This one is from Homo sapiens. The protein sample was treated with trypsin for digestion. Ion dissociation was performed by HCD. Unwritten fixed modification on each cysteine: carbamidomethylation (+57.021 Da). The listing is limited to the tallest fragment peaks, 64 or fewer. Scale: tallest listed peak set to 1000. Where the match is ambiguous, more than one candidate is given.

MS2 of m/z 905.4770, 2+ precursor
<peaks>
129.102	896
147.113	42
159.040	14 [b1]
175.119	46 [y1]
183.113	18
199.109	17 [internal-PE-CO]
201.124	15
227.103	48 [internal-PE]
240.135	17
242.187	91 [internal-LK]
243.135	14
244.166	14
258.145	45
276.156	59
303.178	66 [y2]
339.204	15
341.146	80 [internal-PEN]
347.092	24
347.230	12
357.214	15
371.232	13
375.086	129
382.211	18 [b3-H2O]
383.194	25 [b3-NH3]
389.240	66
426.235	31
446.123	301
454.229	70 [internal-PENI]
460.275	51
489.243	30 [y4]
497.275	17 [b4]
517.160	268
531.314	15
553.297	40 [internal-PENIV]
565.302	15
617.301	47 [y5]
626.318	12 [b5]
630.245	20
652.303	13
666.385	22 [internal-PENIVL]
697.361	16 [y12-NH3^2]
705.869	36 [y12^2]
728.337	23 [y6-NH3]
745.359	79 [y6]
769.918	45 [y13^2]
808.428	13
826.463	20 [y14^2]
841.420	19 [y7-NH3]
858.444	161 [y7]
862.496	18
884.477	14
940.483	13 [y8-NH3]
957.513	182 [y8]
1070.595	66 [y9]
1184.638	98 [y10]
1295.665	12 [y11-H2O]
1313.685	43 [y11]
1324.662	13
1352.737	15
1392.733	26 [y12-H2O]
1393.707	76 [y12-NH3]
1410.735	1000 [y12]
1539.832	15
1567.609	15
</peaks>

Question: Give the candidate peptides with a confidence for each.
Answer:
1. (+43.01)-DLKPENIVLQQGEQR: 0.99

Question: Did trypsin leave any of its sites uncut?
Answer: None present.

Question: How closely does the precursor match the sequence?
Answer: We calculate m/z 905.4763, so the error is +0.8 ppm.

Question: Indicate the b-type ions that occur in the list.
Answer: b1, b4 and b5.